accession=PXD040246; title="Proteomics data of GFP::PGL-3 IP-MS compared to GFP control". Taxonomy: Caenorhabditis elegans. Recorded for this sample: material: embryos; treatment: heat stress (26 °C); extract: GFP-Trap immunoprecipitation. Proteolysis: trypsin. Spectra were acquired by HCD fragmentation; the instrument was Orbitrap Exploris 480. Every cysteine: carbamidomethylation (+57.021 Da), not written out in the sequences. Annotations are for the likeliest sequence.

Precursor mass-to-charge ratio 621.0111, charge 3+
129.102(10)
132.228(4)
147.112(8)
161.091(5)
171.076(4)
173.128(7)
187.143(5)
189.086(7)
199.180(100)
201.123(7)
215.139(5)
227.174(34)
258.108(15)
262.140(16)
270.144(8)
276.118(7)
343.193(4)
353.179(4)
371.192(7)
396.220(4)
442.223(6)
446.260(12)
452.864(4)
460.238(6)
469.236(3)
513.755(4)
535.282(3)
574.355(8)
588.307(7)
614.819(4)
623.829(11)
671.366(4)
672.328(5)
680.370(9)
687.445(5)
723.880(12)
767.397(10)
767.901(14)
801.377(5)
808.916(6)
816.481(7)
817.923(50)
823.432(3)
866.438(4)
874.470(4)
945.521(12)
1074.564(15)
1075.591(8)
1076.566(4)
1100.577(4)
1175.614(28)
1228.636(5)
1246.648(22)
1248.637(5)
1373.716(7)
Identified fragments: 199.18 a2, 817.92 y15++, 227.17 b2, 1175.61 y10, 1246.65 y11, 262.14 y2, 258.11 int TSS-H2O, 1074.56 y9, 767.90 y14++ isotope, 446.26 y4, 945.52 y8, 723.88 y13++, 623.83 y11++, 129.10 y1-H2O, 767.40 y14++, 680.37 y12++, 147.11 y1, 574.36 y5, 816.48 y7, 276.12 int TSS, 189.09 int TS, 173.13 int SL-CO, 201.12 int SL, 588.31 y10++, 808.92 y15-H2O++, 187.14 int IT-CO, 215.14 int IT, 687.45 y6, 1228.64 y11-H2O, 161.09 int TS-CO, 614.82 y11-H2O++, 671.37 y12-H2O++, 874.47 y16++, 171.08 int TS-H2O
Call: IITSSLATEEELKAIDK (near certain, 99%)
Mods: none | Molecular formula: C81H141N19O30 | Monoisotopic mass: 1860.0092 Da | Precursor mass error: +1.2 ppm | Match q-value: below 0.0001 | Taxon: Caenorhabditis elegans | Order not shown by the fragments: A14-I15